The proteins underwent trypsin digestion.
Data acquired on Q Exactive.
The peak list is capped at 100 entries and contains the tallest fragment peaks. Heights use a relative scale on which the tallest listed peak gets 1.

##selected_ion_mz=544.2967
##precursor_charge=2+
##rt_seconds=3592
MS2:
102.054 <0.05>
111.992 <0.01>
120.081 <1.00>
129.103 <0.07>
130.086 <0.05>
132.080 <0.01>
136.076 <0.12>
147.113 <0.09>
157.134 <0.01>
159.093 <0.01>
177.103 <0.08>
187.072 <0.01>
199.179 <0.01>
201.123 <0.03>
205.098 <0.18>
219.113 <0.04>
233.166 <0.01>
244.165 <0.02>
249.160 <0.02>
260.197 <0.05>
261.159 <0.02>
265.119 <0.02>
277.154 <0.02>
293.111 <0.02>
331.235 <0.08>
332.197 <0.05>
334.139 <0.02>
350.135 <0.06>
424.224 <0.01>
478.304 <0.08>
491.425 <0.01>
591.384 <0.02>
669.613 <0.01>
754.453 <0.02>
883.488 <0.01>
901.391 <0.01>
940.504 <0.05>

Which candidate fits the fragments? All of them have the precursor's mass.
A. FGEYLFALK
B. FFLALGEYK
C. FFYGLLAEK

FGEYLFALK, listed as A. Ion types: b and y; matched: 10 for A, 2 for B and 2 for C.

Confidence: 0.99
Fragment matches: 120.081 = imm F | 205.098 = b2 | 136.076 = imm Y | 147.113 = y1 | 177.103 = a2 | 331.235 = y3 | 478.304 = y4 | 129.103 = y1-H2O | 350.135 = int(GEY) | 260.197 = y2 | 130.086 = y1-NH3 | 102.054 = imm E | 940.504 = y8 | 332.197 = int(LFA) | 219.113 = int(FA) | 334.139 = b3 | 591.384 = y5 | 277.154 = int(YL) | 249.160 = int(YL-CO) | 261.159 = int(LF) | 293.111 = int(EY) | 265.119 = int(EY-CO) | 754.453 = y6 | 883.488 = y7 | 233.166 = int(LF-CO) | 187.072 = int(GE) | 424.224 = int(YLF)